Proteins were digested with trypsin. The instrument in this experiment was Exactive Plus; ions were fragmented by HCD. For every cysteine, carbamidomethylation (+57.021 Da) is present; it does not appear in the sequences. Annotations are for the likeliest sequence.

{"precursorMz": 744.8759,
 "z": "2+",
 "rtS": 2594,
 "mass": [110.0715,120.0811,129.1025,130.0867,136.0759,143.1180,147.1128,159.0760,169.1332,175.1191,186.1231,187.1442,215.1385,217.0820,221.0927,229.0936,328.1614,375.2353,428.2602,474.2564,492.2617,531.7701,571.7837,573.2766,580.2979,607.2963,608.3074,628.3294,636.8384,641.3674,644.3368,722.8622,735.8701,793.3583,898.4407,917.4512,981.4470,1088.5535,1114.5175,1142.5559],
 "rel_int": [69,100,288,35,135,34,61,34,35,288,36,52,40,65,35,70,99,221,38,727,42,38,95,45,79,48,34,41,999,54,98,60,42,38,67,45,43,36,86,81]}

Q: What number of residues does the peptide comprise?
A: It contains 13 residues.

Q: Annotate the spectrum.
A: 175.12 (y1) | 375.24 (y3) | 644.34 (y6) | 474.26 (y8 2+) | 531.77 (y9 2+) | 580.30 (y10 2+) | 636.84 (y11 2+) | 217.08 (b2) | 1114.52 (b10) | 1142.56 (y10-NH3) | 571.78 (y10-NH3 2+) | 628.33 (y11-NH3 2+) | 735.87 (parent-H2O 2+) | 120.08 (immonium F)

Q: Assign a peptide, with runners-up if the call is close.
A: TDIPDFRPGDTVR, 99%